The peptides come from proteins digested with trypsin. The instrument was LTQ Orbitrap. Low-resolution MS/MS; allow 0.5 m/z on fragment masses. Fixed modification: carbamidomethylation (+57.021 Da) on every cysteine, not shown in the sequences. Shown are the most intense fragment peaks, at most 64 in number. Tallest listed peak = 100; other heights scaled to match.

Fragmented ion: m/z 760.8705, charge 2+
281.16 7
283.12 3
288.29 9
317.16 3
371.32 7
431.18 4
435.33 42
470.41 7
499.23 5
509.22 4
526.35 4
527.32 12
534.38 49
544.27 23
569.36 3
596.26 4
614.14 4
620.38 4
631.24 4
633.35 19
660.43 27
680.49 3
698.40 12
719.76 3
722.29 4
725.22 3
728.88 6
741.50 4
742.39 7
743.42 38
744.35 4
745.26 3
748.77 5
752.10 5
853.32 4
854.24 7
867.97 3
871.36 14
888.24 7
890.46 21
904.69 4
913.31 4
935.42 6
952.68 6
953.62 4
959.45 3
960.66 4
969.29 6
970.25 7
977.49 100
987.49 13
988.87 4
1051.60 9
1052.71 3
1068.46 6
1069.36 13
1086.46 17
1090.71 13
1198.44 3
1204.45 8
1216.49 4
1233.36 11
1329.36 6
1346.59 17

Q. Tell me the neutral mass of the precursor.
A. (m/z − 1.00728) × 2 = 1519.726 Da.

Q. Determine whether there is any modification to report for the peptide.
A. Yes, the following: oxidation on M11.

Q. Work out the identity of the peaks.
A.
y2 288.29
b3 317.16
b4 431.18
y3 435.33
b5-H2O 526.35
b5-NH3 527.32
y4 534.38
b5 544.27
b6-NH3 614.14
b6 631.24
y5 633.35
y11(2+) 660.43
b7-NH3 742.39
b8-NH3 871.36
b8 888.24
y7 890.46
b9-H2O 969.29
b9-NH3 970.25
y8 977.49
b9 987.49
b10-H2O 1068.46
b10-NH3 1069.36
b10 1086.46
y9 1090.71
y10 1204.45
b11-NH3 1216.49
b11 1233.36
b12 1346.59

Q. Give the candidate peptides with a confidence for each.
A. SNDNLSQEVVM[+15.9949]LR [99%]

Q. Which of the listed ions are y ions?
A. y2, y3, y4, y5, y7, y8, y9, y10 and y11.

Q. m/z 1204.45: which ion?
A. What appears at m/z 1204.45 is y10, namely the last 10 residues (NLSQEVVMLR), charge 1+.

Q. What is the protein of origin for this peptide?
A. Regulator of chromosome condensation (RCC1) family with FYVE zinc finger domain-containing protein (At5g19420, F4K148), residues 904 to 916; number of other genes with the same peptide: 2.